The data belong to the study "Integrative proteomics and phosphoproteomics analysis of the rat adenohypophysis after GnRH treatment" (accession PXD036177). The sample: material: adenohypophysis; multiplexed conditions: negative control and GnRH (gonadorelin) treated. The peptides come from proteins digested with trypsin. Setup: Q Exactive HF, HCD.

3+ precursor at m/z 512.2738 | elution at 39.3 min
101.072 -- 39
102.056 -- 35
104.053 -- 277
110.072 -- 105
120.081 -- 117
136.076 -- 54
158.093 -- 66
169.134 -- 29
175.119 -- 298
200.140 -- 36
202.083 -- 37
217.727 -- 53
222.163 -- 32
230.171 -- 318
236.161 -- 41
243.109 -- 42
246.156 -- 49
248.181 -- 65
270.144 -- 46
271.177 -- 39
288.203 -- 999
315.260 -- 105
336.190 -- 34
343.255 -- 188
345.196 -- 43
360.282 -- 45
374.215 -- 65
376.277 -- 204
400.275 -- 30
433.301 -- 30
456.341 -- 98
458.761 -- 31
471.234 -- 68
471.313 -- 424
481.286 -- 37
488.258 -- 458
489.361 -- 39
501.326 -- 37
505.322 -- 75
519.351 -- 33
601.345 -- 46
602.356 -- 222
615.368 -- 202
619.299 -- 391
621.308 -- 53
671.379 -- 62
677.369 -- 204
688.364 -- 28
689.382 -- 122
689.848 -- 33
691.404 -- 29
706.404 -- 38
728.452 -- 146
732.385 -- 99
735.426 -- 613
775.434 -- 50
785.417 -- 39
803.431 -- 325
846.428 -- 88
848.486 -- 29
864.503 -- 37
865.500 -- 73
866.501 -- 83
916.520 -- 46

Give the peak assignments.
175.119 -> y1+; 246.156 -> y2+; 374.215 -> y3+; 488.258 -> y4+; 619.299 -> y5+; 732.385 -> y6+; 846.428 -> y7+; 343.255 -> b1+; 471.313 -> b2+; 602.356 -> b3+; 689.382 -> b4+; 803.431 -> b5+; 916.520 -> b6+; 158.093 -> y1-NH3+; 471.234 -> y4-NH3+; 671.379 -> b4-H2O+; 785.417 -> b5-H2O+; 315.260 -> a1+; 775.434 -> a5+; 202.083 -> internal SN; 243.109 -> internal NQ; 101.072 -> immonium Q; 104.053 -> immonium M; 230.171 -> intact tag

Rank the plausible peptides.
[TMT6plex]-IQMSNLMNQAR
Est. probability: 0.99
Alternatives: n/a

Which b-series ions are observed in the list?
b1, b2, b3, b4, b5 and b6.